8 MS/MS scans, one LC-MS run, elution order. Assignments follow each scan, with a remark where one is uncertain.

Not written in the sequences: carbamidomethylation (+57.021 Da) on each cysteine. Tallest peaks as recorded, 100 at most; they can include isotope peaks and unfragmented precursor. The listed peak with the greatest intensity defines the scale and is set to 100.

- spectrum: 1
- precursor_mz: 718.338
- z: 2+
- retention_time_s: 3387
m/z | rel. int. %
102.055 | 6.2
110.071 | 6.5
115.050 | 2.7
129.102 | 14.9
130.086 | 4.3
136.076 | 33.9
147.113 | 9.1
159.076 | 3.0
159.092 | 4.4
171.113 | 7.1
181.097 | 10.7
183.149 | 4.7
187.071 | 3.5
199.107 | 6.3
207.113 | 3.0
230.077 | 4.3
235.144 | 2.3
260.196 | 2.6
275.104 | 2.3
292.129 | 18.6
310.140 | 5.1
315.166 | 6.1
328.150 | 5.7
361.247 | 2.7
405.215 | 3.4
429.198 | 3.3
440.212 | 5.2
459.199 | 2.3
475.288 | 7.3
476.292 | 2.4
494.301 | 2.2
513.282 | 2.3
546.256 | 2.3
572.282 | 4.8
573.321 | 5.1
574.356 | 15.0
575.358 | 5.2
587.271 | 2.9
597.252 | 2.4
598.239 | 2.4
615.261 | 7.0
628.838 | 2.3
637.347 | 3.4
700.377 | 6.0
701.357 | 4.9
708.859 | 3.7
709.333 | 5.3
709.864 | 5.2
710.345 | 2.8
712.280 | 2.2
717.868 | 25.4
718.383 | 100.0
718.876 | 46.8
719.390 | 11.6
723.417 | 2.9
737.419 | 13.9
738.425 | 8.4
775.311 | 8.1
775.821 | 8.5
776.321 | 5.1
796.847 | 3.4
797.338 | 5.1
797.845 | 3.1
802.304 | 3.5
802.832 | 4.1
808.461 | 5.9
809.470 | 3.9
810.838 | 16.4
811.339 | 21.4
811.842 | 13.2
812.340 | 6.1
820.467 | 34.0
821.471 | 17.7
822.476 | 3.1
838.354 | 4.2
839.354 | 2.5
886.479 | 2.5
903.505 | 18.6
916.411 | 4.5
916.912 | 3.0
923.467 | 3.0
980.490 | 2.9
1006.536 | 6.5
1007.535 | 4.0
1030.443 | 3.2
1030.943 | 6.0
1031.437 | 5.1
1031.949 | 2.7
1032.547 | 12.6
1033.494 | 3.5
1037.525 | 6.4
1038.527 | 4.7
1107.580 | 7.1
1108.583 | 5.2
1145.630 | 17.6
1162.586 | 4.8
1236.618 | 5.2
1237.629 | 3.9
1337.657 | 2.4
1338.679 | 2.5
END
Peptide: none found
Some peaks fit a peptide that may have been co-isolated: KADGSSYEANCATHGAPLGGDAYVNTIK (4+), giving y1 at 147.113, y2 at 260.196, b3 at 315.166, y3 at 361.247, y4 at 475.288, b6 at 546.256, y5 at 574.356, y6 at 737.419, y7 at 808.461, b8 at 838.354, y10 at 1037.525

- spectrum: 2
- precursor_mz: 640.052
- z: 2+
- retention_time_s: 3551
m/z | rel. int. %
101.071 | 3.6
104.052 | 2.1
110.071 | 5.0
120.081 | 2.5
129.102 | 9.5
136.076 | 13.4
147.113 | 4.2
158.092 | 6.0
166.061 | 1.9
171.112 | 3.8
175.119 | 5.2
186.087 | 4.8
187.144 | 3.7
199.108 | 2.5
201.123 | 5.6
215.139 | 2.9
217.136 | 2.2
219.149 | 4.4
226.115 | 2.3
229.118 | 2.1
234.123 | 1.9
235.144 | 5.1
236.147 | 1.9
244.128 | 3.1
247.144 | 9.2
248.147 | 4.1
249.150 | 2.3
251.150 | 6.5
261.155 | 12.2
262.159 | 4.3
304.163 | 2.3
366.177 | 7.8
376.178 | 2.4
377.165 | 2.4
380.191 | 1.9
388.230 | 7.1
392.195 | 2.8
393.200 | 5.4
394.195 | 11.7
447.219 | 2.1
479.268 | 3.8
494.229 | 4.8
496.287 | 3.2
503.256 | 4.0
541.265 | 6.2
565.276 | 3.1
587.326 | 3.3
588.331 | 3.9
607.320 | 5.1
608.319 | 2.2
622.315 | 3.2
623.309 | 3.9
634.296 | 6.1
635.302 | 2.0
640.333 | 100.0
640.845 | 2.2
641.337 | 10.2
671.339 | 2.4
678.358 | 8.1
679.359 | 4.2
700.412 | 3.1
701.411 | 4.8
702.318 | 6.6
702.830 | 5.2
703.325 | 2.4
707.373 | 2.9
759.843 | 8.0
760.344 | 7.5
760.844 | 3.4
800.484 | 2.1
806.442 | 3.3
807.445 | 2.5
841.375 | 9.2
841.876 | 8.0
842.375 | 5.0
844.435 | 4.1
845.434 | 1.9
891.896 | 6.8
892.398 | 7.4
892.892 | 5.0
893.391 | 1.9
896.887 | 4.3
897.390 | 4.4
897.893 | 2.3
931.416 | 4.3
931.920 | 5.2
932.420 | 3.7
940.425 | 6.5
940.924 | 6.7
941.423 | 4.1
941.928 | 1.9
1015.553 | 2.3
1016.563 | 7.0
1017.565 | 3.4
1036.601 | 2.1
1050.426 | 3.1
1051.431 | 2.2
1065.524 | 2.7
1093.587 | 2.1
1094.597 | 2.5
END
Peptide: unknown
Some peaks fit a peptide that may have been co-isolated: LHDIQAPTYDCNREPIMDVNR (4+), giving y1 at 175.119, b2 at 251.150, b3 at 366.177, y3 at 388.230, y4 at 503.256, b5 at 607.320, y5 at 634.296, b6 at 678.358, y7 at 844.435

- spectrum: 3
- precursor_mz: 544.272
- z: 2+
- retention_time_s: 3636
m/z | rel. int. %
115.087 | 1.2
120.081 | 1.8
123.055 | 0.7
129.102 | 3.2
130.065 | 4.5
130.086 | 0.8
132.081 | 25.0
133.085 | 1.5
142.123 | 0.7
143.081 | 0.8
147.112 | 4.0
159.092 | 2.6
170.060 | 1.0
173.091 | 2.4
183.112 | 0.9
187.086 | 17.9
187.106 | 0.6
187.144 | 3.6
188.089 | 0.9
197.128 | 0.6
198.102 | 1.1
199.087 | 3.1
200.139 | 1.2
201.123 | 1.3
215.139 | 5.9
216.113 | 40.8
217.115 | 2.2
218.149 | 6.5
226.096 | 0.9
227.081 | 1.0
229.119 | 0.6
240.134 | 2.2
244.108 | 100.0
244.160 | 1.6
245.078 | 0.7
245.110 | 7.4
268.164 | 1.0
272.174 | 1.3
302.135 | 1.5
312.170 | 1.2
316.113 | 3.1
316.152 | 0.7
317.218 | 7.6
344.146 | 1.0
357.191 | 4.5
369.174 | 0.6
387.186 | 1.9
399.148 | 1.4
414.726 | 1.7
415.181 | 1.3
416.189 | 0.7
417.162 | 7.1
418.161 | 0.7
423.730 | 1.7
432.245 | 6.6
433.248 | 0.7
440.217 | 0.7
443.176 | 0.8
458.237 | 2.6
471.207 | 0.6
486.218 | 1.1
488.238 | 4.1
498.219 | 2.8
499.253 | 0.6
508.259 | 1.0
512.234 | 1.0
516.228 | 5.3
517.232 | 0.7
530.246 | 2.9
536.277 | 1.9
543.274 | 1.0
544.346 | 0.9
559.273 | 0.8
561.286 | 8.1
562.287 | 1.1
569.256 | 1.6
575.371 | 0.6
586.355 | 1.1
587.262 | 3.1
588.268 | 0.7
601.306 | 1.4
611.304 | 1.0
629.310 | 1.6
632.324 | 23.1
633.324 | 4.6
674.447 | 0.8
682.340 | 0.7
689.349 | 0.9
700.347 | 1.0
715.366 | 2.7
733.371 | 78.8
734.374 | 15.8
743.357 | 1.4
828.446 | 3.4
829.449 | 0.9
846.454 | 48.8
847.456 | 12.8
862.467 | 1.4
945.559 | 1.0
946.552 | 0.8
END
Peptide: none found

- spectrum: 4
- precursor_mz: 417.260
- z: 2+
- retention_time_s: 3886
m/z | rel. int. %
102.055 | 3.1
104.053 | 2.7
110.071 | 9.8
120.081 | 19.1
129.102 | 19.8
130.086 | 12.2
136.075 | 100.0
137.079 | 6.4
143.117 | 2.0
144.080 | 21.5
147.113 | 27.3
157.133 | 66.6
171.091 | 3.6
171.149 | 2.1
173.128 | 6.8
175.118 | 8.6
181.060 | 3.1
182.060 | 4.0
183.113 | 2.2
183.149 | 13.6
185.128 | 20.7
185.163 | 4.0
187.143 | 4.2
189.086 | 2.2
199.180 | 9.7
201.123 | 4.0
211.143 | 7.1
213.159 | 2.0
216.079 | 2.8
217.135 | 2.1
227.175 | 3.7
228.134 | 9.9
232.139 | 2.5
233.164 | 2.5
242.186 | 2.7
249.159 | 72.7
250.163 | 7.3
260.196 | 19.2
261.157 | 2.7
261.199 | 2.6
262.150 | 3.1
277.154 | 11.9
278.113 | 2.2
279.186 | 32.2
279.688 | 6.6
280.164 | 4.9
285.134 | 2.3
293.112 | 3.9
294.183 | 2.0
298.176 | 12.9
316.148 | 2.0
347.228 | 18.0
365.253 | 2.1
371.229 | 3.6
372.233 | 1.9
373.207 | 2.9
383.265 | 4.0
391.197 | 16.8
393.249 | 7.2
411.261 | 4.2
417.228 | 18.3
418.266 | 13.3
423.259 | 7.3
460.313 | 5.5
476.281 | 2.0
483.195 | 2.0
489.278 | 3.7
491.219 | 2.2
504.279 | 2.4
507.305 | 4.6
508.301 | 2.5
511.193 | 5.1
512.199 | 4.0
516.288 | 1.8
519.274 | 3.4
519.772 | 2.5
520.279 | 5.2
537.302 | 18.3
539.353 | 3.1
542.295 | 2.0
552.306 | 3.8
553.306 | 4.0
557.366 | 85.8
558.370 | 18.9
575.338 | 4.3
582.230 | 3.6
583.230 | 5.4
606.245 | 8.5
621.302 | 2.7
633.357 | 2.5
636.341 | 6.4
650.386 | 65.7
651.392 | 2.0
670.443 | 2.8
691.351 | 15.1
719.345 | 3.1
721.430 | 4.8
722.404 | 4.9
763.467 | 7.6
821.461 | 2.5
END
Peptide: YLPISIK
Probability correct: 95%
Not ruled out: -
Mods: none; Calculated monoisotopic mass: 832.5058 Da
Fragment annotation: y1 at 147.113, y2 at 260.196, y3 at 347.228, y4 at 460.313, y5 at 557.366, y5++ at 279.186, y6 at 670.443, b2 at 277.154, y1-H2O at 129.102, y1-NH3 at 130.086, y2-H2O at 242.186, y5-H2O at 539.353, a2 at 249.159, IS-CO internal at 173.128, IS-H2O internal at 183.113, LP-CO internal at 183.149, IS internal at 201.123, LP internal at 211.143, PIS-H2O internal at 280.164, PIS internal at 298.176, LPIS internal at 411.261, Y immonium at 136.075, Y immonium iso1 at 137.079, a2 iso1 at 250.163, y2 iso1 at 261.199, y5++ iso1 at 279.688, y5 iso1 at 558.370

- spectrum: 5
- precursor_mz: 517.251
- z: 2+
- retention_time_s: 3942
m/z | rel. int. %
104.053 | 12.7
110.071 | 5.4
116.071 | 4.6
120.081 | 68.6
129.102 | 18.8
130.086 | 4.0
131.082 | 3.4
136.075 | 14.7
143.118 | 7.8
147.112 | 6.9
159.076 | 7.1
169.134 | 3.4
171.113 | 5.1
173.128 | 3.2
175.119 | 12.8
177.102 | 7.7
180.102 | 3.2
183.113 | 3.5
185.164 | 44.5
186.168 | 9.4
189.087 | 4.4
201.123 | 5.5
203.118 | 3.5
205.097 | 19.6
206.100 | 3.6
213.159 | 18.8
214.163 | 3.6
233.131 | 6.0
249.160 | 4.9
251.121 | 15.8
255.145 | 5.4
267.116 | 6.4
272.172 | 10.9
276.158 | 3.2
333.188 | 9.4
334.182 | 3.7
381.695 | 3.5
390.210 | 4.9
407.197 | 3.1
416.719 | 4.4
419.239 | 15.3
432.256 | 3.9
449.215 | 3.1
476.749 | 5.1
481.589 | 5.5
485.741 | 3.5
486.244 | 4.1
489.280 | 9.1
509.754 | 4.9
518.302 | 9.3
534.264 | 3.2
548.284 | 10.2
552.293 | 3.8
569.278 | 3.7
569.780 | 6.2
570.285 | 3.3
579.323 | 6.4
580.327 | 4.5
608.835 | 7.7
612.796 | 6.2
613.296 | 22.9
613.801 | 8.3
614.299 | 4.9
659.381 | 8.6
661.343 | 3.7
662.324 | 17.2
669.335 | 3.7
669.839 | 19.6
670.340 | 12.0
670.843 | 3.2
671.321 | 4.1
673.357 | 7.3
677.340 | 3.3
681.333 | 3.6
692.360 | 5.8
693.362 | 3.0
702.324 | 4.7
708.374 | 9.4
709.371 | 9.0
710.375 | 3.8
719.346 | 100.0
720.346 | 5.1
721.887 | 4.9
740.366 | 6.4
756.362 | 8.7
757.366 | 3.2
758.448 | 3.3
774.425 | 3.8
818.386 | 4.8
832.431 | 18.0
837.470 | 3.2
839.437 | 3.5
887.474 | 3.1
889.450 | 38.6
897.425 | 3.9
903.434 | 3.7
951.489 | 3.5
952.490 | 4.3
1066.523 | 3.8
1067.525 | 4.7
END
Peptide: not identified
Some peaks fit a peptide that may have been co-isolated: LVLSADDKEFVGTR (3+), giving y1 at 175.119, b2 at 213.159, y3 at 333.188, y4 at 432.256, y5 at 579.323, y8 at 951.489, y9 at 1066.523

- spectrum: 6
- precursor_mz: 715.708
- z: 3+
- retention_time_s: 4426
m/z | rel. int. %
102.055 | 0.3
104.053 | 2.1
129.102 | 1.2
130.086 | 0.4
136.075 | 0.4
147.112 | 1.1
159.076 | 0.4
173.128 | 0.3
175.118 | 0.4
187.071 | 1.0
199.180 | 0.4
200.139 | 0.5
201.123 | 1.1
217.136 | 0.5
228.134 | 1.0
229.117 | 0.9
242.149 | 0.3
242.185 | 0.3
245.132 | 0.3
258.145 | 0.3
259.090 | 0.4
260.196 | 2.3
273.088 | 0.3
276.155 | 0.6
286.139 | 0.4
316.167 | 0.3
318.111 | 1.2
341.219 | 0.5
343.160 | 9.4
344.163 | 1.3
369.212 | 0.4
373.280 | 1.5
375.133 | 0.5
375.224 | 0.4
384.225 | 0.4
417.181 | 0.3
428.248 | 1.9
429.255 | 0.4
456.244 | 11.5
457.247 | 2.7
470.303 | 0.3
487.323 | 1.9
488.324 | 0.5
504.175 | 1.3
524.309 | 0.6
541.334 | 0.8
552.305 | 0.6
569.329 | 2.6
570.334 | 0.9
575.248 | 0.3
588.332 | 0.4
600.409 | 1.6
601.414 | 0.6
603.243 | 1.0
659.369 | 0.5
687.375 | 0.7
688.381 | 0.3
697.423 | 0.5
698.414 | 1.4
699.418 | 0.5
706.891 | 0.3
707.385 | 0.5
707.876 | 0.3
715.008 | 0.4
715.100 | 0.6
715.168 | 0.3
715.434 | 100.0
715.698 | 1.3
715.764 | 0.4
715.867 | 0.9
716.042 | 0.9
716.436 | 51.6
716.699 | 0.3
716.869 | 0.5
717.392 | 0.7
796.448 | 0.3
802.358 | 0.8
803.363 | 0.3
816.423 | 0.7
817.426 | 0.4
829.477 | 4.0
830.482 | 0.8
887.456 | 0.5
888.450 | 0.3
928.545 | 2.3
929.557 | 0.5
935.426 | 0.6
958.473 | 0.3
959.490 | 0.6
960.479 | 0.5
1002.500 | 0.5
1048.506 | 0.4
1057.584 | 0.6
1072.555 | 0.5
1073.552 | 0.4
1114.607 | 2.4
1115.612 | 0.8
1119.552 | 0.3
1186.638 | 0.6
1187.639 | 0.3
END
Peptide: LLNSQPDEFSELNGIDLIK
Probability correct: 70%
Not ruled out: LLNERGEFLNAAEGNEVLR at M+1 [5%]
The evidence is split between these peptides.
Fragment annotation under the best match: y1 at 147.112, y2 at 260.196, y3 at 373.280, b3 at 341.219, b4 at 428.248, y1-H2O at 129.102, y1-NH3 at 130.086, y2-H2O at 242.185, a2 at 199.180, E immonium at 102.055, b4 iso1 at 429.255
Probably mixed in: DAMGEVIGANVVEK (2+), giving b2 at 187.071, y2 at 276.155, b3 at 318.111, b4 at 375.133, y3 at 375.224, b5 at 504.175, y5 at 588.332, b6 at 603.243, y6 at 659.369, y8 at 829.477, y9 at 928.545, y10 at 1057.584, y11 at 1114.607

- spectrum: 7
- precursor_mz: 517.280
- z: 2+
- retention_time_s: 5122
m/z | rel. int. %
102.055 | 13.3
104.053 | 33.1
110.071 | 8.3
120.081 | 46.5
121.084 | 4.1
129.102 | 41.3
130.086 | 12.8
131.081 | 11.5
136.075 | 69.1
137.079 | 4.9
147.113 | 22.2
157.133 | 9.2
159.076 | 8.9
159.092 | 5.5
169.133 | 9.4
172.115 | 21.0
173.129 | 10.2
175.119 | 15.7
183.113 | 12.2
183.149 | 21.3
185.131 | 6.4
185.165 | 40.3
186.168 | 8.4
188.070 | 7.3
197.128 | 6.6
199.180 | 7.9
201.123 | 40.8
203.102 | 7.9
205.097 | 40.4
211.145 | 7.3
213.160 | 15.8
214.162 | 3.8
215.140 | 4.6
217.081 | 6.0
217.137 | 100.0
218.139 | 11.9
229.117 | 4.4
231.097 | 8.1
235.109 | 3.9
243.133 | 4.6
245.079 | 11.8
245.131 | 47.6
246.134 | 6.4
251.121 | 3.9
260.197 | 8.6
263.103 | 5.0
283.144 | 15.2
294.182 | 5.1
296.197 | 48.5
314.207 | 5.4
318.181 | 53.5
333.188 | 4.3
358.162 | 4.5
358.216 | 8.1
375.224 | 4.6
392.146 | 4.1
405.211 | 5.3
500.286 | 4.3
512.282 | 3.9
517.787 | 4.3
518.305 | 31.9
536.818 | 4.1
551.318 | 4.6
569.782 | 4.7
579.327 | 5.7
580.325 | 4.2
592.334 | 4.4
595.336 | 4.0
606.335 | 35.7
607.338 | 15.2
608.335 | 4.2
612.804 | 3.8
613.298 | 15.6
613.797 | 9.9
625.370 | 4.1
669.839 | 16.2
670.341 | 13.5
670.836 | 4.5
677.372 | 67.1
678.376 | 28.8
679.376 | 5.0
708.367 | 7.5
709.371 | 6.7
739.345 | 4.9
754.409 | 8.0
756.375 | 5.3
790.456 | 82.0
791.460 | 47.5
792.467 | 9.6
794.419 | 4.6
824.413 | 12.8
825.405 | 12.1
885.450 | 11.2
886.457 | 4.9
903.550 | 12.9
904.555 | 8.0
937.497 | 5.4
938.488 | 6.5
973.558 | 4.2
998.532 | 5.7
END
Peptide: unassigned
Some peaks fit a peptide that may have been co-isolated: YFDELMELHDLK (3+), giving y1 at 147.113, y2 at 260.197, y3 at 375.224, y4 at 512.282, y5 at 625.370, y6 at 754.409, y7 at 885.450, y8 at 998.532

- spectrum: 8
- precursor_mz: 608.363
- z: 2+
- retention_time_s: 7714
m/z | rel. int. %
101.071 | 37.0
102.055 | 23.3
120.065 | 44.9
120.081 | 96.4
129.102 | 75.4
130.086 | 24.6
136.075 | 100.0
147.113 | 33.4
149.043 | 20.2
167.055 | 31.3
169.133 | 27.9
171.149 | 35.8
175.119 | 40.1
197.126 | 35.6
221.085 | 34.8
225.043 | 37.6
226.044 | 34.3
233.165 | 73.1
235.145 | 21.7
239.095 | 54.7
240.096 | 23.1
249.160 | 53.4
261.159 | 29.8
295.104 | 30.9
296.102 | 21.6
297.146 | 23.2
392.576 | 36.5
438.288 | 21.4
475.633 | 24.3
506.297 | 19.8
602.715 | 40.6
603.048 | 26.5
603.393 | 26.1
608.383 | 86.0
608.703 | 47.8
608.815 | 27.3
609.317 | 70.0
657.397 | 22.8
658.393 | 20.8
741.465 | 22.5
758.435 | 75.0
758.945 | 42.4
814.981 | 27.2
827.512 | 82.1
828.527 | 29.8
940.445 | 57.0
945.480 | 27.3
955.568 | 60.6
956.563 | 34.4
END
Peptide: unidentified

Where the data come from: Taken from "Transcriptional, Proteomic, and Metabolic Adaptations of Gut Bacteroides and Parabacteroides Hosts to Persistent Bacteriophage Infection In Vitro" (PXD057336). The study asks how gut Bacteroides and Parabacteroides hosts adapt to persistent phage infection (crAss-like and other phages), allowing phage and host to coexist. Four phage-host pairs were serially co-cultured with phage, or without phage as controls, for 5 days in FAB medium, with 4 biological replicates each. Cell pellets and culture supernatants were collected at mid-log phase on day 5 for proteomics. Pellets and lyophilized supernatants were lysed in SDS/TEAB, reduced with DTT, alkylated with IAA and trypsin-digested on S-Trap columns. 1D nanoLC-MS/MS ran on a 75 cm C18 column with a 140 min gradient on an Orbitrap Exploris 480, top-15 DDA. Digestion enzyme: trypsin. Instrument: Orbitrap Exploris 480 (fragmentation by HCD).